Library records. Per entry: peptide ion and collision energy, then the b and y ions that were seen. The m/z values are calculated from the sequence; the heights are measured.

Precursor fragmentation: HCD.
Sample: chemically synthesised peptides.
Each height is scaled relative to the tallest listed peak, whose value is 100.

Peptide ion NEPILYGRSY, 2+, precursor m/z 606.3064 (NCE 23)
m/z 244.093; rel 23; annotation b2
m/z 269.113; rel 1; annotation y2
m/z 341.146; rel 3; annotation b3
m/z 454.230; rel 3; annotation b4
m/z 482.236; rel 11; annotation y4
m/z 484.764; rel 100; annotation y8(2+)
m/z 549.285; rel 1; annotation y9(2+)
m/z 567.314; rel 5; annotation b5
m/z 645.299; rel 16; annotation y5
m/z 730.377; rel 3; annotation b6
m/z 758.383; rel 16; annotation y6
m/z 871.467; rel 4; annotation y7
m/z 943.500; rel 1; annotation b8
m/z 968.520; rel 55; annotation y8

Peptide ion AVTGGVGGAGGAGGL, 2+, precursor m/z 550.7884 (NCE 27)
m/z 132.102; rel 100; annotation y1
m/z 171.113; rel 47; annotation b2
m/z 189.123; rel 90; annotation y2
m/z 246.145; rel 57; annotation y3
m/z 272.160; rel 15; annotation b3
m/z 317.182; rel 15; annotation y4
m/z 329.182; rel 3; annotation b4
m/z 374.203; rel 13; annotation y5
m/z 386.203; rel 34; annotation b5
m/z 431.225; rel 35; annotation y6
m/z 485.272; rel 28; annotation b6
m/z 502.262; rel 14; annotation y7
m/z 542.293; rel 11; annotation b7
m/z 559.283; rel 17; annotation y8
m/z 599.315; rel 10; annotation b8
m/z 616.305; rel 54; annotation y9
m/z 670.352; rel 17; annotation b9
m/z 715.373; rel 6; annotation y10
m/z 727.373; rel 8; annotation b10
m/z 772.395; rel 6; annotation y11
m/z 784.395; rel 23; annotation b11
m/z 829.416; rel 10; annotation y12
m/z 855.432; rel 22; annotation b12
m/z 912.453; rel 26; annotation b13
m/z 930.464; rel 9; annotation y13
m/z 969.475; rel 28; annotation b14

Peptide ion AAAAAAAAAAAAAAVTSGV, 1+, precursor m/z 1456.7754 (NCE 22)
m/z 498.267; rel 6; annotation b7
m/z 569.304; rel 17; annotation b8
m/z 640.341; rel 27; annotation b9
m/z 711.378; rel 44; annotation b10
m/z 782.416; rel 66; annotation b11
m/z 853.453; rel 77; annotation b12
m/z 924.490; rel 86; annotation b13
m/z 995.527; rel 91; annotation b14
m/z 1094.595; rel 100; annotation b15
m/z 1195.643; rel 29; annotation b16
m/z 1282.675; rel 7; annotation b17

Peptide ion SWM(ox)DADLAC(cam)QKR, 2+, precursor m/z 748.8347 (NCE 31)
m/z 175.119; rel 36; annotation y1
m/z 274.119; rel 68; annotation b2
m/z 303.214; rel 13; annotation y2
m/z 421.154; rel 12; annotation b3
m/z 431.272; rel 17; annotation y3
m/z 481.248; rel 16; annotation y8(2+)
m/z 536.181; rel 16; annotation b4
m/z 538.761; rel 5; annotation y9(2+)
m/z 591.303; rel 45; annotation y4
m/z 607.218; rel 3; annotation b5
m/z 612.279; rel 79; annotation y10(2+)
m/z 662.340; rel 62; annotation y5
m/z 705.319; rel 14; annotation y11(2+)
m/z 722.245; rel 10; annotation b6
m/z 775.424; rel 82; annotation y6
m/z 890.451; rel 84; annotation y7
m/z 961.488; rel 72; annotation y8
m/z 1076.515; rel 100; annotation y9
m/z 1223.551; rel 44; annotation y10

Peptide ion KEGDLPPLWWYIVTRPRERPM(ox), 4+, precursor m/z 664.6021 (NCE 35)
m/z 166.053; rel 4; annotation y1
m/z 258.145; rel 9; annotation b2
m/z 263.106; rel 2; annotation y2
m/z 315.166; rel 2; annotation b3
m/z 320.669; rel 17; annotation b6(2+)
m/z 369.195; rel 8; annotation b7(2+)
m/z 401.205; rel 2; annotation y6(2+)
m/z 419.207; rel 2; annotation y3
m/z 430.193; rel 10; annotation b4
m/z 478.594; rel 4; annotation y11(3+)
m/z 479.256; rel 2; annotation y7(2+)
m/z 518.777; rel 2; annotation b9(2+)
m/z 529.780; rel 3; annotation y8(2+)
m/z 540.621; rel 15; annotation y12(3+)
m/z 543.277; rel 34; annotation b5
m/z 548.250; rel 1; annotation y4
m/z 579.314; rel 9; annotation y9(2+)
m/z 602.647; rel 13; annotation y13(3+)
m/z 635.856; rel 21; annotation y10(2+)
m/z 640.330; rel 11; annotation b6
m/z 651.352; rel 5; annotation b16(3+)
m/z 672.693; rel 15; annotation y15(3+)
m/z 705.044; rel 100; annotation y16(3+)
m/z 717.388; rel 36; annotation y11(2+)
m/z 742.738; rel 18; annotation y17(3+)
m/z 746.400; rel 1; annotation b18(3+)
m/z 781.081; rel 2; annotation y18(3+)
m/z 800.088; rel 26; annotation y19(3+)
m/z 810.427; rel 28; annotation y12(2+)
m/z 843.102; rel 18; annotation y20(3+)
m/z 850.467; rel 20; annotation b8
m/z 903.467; rel 12; annotation y13(2+)
m/z 927.999; rel 2; annotation b15(2+)
m/z 960.009; rel 3; annotation y14(2+)
m/z 976.525; rel 12; annotation b16(2+)
m/z 1008.535; rel 20; annotation y15(2+)
m/z 1036.546; rel 9; annotation b9
m/z 1057.062; rel 17; annotation y16(2+)
m/z 1058.552; rel 5; annotation y8

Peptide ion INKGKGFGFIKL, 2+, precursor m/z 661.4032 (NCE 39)
m/z 132.102; rel 9; annotation y1
m/z 228.134; rel 19; annotation b2
m/z 260.197; rel 100; annotation y2
m/z 356.229; rel 5; annotation b3
m/z 373.281; rel 8; annotation y3
m/z 413.251; rel 13; annotation b4
m/z 475.266; rel 2; annotation b9(2+)
m/z 541.346; rel 5; annotation b5
m/z 547.840; rel 4; annotation y10(2+)
m/z 577.371; rel 5; annotation y5
m/z 598.367; rel 3; annotation b6
m/z 604.861; rel 2; annotation y11(2+)
m/z 724.439; rel 3; annotation y6
m/z 745.436; rel 8; annotation b7
m/z 781.461; rel 11; annotation y7
m/z 802.457; rel 6; annotation b8
m/z 909.556; rel 5; annotation y8
m/z 949.525; rel 29; annotation b9
m/z 966.577; rel 19; annotation y9
m/z 1062.609; rel 4; annotation b10
m/z 1094.672; rel 8; annotation y10
m/z 1208.715; rel 4; annotation y11